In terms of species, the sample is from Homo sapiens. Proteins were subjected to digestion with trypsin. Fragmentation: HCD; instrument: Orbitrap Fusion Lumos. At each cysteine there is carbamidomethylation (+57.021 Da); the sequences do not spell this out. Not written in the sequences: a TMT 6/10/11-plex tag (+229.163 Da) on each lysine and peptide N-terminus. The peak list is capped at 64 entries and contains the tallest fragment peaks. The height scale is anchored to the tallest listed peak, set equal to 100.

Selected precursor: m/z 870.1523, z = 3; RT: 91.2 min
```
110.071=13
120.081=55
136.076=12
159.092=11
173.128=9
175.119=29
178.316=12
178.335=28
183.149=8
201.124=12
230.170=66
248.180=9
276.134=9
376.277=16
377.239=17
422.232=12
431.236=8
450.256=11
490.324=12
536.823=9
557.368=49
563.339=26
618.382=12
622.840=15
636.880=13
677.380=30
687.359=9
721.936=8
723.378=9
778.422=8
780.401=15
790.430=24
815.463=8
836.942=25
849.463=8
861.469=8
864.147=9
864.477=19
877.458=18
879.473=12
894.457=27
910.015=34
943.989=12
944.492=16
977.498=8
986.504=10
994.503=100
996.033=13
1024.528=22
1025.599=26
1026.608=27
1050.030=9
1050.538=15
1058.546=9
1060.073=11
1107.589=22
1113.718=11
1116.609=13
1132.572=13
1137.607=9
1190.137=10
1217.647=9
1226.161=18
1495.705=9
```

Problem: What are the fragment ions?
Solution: imm F = 120.081; y1+ = 175.119; tag ion = 230.170; b1+ = 377.239; b2+ = 490.324; y7++ = 557.368; b3+ = 618.382; b5+ = 790.430; a6+ = 849.463; prec-H2O+++ = 864.147; prec-NH3+++ = 864.477; b6+ = 877.458; y13++ = 910.015; y15++ = 996.033; b7+ = 1024.528; y16++ = 1060.073; y7+ = 1113.718; y17++ = 1116.609; b8+ = 1137.607; b11+ = 1495.705

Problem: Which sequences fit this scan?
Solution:
  FLQGDSFLNEDLNQLIKR (99%)